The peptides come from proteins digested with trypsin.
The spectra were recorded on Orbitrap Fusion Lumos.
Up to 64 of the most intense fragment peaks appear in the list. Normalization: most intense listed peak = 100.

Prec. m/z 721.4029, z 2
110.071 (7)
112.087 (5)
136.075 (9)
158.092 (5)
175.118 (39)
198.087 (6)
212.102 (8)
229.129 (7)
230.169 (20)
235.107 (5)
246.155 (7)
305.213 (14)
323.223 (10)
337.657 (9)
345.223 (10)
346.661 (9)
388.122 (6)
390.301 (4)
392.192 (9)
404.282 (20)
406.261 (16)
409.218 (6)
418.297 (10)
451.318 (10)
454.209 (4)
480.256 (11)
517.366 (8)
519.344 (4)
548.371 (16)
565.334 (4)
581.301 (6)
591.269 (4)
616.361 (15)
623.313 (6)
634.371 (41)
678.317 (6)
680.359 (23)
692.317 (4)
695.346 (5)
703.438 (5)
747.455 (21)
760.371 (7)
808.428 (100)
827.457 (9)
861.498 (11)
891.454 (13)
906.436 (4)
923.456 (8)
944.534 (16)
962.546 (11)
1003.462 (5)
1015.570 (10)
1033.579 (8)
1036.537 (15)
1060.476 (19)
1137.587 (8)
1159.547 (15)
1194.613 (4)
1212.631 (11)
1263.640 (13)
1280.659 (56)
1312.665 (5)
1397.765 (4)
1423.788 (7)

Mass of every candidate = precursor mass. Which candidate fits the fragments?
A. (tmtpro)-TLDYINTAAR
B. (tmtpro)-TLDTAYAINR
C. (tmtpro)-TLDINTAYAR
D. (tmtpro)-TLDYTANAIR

C
Matches among the b and y ions: 8 for A, 7 for B, 16 for C and 7 for D.

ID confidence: 0.99
Ions assigned: 112.087 = R-NH3 immonium | 136.075 = Y immonium | 158.092 = y1-NH3 | 175.118 = y1 | 229.129 = y2-NH3 | 235.107 = int AY | 246.155 = y2 | 305.213 = intact tag | 392.192 = y3-NH3 | 406.261 = b1 | 409.218 = y3 | 480.256 = y4 | 519.344 = b2 | 581.301 = y5 | 616.361 = b3-H2O | 634.371 = b3 | 678.317 = y6-NH3 | 695.346 = y6 | 747.455 = b4 | 808.428 = y7 | 861.498 = b5 | 906.436 = y8-NH3 | 923.456 = y8 | 944.534 = b6-H2O | 962.546 = b6 | 1015.570 = b7-H2O | 1033.579 = b7 | 1036.537 = y9